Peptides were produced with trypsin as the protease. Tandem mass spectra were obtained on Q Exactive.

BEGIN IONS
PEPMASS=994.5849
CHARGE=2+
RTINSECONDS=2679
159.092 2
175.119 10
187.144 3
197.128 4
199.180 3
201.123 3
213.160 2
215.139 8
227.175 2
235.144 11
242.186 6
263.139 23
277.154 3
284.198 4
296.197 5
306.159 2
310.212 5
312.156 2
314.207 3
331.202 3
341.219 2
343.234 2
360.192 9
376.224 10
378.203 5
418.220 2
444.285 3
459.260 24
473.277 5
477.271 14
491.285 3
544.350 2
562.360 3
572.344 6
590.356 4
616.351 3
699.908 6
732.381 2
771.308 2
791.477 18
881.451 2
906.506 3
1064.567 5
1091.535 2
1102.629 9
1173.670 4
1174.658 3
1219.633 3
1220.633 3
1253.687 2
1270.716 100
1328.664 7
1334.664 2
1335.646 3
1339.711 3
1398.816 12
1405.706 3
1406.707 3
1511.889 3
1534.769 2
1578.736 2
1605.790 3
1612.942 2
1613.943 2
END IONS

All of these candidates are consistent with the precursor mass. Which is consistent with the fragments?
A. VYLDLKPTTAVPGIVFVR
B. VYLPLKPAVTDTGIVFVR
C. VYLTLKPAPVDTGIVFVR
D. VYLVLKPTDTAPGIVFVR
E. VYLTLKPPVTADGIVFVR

Answer: C
The b and y ions that match come to 5 for A, 7 for B, 14 for C, 4 for D and 11 for E.

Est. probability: 0.99
Fragment assignments:
- y12, 1270.716
- b4-H2O, 459.260
- b2, 263.139
- y7, 791.477
- b4, 477.271
- y13, 1398.816
- a2, 235.144
- b3, 376.224
- y1, 175.119
- y10, 1102.629
- int(YLT-H2O), 360.192
- int(LT), 215.139
- int(LK), 242.186
- b5-H2O, 572.344
- y13^2, 699.908
- int(YLT), 378.203
- int(PV), 197.128
- y11, 1173.670
- b5, 590.356
- y14, 1511.889
- int(LT-CO), 187.144
- int(YL), 277.154
- int(YLTL), 491.285
- a5, 562.360
- y8, 906.506
- y12-NH3, 1253.687
- y15+i, 1613.943
- int(IV), 213.160
- int(TLK), 343.234
- int(PVD), 312.156
- y15, 1612.942